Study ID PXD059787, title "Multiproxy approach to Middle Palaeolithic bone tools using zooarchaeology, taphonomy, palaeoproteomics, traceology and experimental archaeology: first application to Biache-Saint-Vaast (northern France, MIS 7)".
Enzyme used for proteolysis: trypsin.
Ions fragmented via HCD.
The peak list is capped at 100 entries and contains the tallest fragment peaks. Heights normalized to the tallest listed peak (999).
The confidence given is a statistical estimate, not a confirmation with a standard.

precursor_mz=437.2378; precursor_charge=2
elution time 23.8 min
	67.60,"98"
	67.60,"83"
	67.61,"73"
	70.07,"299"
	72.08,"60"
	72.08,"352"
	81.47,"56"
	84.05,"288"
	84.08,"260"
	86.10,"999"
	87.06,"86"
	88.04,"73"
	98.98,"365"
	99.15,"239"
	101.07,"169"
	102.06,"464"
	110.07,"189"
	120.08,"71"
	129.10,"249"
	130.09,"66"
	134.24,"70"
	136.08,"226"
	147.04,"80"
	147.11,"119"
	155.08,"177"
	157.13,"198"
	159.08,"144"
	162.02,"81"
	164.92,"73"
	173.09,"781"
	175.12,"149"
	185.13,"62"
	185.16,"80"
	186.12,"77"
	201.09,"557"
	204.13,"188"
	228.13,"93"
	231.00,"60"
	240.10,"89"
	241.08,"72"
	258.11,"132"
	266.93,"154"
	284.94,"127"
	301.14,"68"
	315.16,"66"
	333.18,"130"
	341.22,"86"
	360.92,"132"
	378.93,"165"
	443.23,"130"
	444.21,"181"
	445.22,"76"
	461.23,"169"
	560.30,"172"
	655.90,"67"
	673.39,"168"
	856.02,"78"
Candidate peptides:
1) AELVQEGK (prob. 0.99)
Mods: none
Chemical formula: C37H64N10O14
Theoretical neutral mass: 872.4603 Da
Error: +0.8 ppm
Share of listed intensity explained: 60%
Bond coverage: 6 of 7
Residues whose order the peaks leave open: A1-E2
Explained peaks: 147.11 is y1, 204.13 is y2, 333.18 is y3, 461.23 is y4, 560.30 is y5, 673.39 is y6, 201.09 is b2, 129.10 is y1-H2O, 130.09 is y1-NH3, 186.12 is y2-H2O, 315.16 is y3-H2O, 443.23 is y4-H2O, 444.21 is y4-NH3, 173.09 is a2, 228.13 is int(VQ), 240.10 is int(QE-H2O), 258.11 is int(QE), 341.22 is int(LVQ), 72.08 is imm V, 84.05 is imm E-H2O, 84.08 is imm K-NH3, 86.10 is imm L/I, 101.07 is imm Q, 102.06 is imm E